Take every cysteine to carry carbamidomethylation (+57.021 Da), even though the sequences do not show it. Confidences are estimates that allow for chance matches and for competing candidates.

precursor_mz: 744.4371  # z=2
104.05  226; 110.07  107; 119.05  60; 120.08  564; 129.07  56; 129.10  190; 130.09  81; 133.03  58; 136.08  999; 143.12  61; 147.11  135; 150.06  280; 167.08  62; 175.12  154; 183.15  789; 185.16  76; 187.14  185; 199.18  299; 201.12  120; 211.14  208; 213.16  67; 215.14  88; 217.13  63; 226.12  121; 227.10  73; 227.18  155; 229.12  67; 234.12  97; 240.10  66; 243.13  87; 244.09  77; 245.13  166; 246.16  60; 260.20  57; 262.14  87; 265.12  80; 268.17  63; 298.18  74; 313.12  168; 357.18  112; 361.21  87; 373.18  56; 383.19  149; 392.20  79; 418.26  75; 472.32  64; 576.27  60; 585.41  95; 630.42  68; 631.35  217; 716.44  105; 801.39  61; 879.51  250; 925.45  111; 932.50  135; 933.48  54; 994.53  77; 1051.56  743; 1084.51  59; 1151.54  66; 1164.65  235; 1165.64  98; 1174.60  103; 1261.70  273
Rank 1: ILPIGDYMLLIAR, 99%
Calculated mass: 1486.8582 Da | Precursor mass error: +1.0 ppm | Matched intensity: 54% | Bond coverage: 10 of 12 | Observed mass: 1486.860 Da
Fragment ions:
175.12  y1
246.16  y2
472.32  y4
585.41  y5
716.44  y6
879.51  y7
994.53  y8
1051.56  y9
1164.65  y10
1261.70  y11
631.35  y11(2+)
227.18  b2
199.18  a2
183.15  int. LP-CO
211.14  int. LP
245.13  int. ML
268.17  int. PIG
383.19  int. PIGD
104.05  immonium M
136.08  immonium Y

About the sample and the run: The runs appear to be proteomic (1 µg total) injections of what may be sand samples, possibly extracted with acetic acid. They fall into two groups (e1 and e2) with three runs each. The proteins were cleaved with trypsin. Fragmentation | HCD.